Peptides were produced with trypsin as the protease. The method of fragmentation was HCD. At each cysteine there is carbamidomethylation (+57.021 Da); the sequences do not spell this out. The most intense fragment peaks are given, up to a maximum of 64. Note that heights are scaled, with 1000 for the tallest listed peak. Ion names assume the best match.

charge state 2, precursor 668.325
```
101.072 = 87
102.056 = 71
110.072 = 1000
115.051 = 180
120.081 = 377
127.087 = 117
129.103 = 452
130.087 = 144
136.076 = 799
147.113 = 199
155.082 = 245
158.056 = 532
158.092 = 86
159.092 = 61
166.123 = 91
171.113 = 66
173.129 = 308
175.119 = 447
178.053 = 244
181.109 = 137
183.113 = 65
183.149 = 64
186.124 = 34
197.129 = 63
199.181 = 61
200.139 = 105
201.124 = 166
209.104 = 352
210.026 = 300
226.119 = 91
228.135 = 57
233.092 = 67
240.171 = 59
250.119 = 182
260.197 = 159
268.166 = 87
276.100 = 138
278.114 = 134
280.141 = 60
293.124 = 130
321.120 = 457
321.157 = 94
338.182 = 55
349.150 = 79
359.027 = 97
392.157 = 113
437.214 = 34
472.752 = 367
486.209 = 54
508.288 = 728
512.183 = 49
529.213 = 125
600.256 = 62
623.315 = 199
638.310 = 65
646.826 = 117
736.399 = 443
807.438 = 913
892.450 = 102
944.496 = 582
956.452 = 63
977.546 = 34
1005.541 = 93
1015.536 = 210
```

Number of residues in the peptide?
Its length is 11 residues.

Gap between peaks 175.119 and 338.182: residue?
Here the gap is 163.063, a match for tyrosine (Y) with its residue mass of 163.063.

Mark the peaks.
y1 175.119 | y2 338.182 | y4 508.288 | y5 623.315 | y6 736.399 | y7 807.438 | y8 944.496 | y8^2 472.752 | y9 1015.536 | b1 158.056 | b2 321.120 | b3 392.157 | b4 529.213 | b5 600.256 | y1-17 158.092 | y2-17 321.157 | a2 293.124 | int. GL 171.113 | int. AH-28 181.109 | int. AH 209.104 | int. AHA 280.141 | int. HALD 437.214 | imm(H) 110.072 | imm(Y) 136.076

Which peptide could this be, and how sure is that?
(+43.01)-NYAHALDGLYR (prob. 99%)

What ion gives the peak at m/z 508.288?
m/z 508.288 = y4; the last 4 residues (GLYR), charge 1+.

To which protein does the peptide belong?
Mitochondrial dicarboxylate carrier (SLC25A10, Q9UBX3), residues 140 to 150.

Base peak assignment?
You are looking at imm(H) at m/z 110.072, which corresponds to the immonium ion of histidine.